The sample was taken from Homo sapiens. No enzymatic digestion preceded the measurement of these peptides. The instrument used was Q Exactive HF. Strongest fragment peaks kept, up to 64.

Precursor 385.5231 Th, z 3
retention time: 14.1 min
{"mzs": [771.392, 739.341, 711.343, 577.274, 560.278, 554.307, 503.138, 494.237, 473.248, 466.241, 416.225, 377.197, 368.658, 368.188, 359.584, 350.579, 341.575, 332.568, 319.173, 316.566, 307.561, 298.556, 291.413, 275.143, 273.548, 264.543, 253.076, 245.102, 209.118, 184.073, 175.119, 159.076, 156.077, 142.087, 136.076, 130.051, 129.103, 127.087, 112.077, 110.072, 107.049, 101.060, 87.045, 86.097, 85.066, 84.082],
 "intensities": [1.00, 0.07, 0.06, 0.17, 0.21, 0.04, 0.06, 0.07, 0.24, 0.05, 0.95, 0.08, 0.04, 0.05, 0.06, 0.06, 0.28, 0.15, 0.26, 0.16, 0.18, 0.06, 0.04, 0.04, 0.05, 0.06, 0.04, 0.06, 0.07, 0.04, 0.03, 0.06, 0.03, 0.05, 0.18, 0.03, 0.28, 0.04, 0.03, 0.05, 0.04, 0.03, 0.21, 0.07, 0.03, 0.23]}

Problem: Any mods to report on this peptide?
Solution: No modifications to list.

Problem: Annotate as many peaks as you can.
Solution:
- 175.119: y1 +R
- 319.173: y3 +GS
- 416.225: y4 +P
- 473.248: y5 +G
- 560.278: y6 +S
- 494.237: b4
- 739.341: b7 +TSG
- 577.274: b5-18
- 466.241: a4
- 711.343: a7
- 136.076: imm(Y)

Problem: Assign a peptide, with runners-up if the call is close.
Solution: SRSYTSGPGSR
ID confidence: 0.99

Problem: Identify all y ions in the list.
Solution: y1, y3, y4, y5 and y6.

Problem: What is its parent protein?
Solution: Keratin, type II cytoskeletal 8 (KRT8, P05787), residues 22 to 32.

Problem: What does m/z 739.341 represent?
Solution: The m/z 739.341 peak is b7, meaning the first 7 residues (SRSYTSG), charge 1+.

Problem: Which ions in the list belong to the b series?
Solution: b4 and b7.